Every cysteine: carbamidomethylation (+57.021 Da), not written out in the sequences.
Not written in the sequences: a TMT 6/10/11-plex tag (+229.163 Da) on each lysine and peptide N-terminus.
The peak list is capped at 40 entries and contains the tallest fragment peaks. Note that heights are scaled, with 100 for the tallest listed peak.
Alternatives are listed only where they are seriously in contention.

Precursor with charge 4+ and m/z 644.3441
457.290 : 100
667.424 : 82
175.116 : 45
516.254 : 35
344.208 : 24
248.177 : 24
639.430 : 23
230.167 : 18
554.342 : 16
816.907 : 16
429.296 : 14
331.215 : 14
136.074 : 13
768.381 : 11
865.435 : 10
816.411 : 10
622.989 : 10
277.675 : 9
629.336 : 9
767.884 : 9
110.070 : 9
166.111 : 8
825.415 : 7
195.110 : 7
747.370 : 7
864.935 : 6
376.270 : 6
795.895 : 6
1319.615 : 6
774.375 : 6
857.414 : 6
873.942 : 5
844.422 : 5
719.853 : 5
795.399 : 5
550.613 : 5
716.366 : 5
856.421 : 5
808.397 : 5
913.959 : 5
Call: NLPLPPPPPPRGGDLM[+15.9949]AYDRR, probability 90%
Modified residues: oxidation on M16 | Monoisotopic mass: 2573.3740 Da | Error: -10.3 ppm | Organism: Mus musculus | Order taken from the database: P7-D19
Labelled peaks: y1 175.116 | y2 331.215 | y2^2+ 166.111 | y15^2+ 857.414 | b1 344.208 | b2 457.290 | b3 554.342 | b4 667.424 | y15-CH4SO^2+ 825.415 | a2 429.296 | a4 639.430 | int PP 195.110 | imm(Y) 136.074 | cleaved tag 230.167

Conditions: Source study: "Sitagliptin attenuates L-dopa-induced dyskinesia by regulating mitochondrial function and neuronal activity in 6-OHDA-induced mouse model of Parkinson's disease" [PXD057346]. Species of origin: Mus musculus. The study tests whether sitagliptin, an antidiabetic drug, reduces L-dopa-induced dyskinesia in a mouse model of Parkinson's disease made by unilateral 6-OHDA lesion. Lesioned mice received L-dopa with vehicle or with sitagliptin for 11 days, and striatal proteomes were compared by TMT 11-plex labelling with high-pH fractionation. The sample: run type: fraction series; material: striatum; mixed conditions: vehicle + L-dopa and sitagliptin + L-dopa; fraction: fraction 09. The proteins were cleaved with trypsin. The measurements used Orbitrap Exploris 240 as the mass spectrometer and HCD for fragmentation.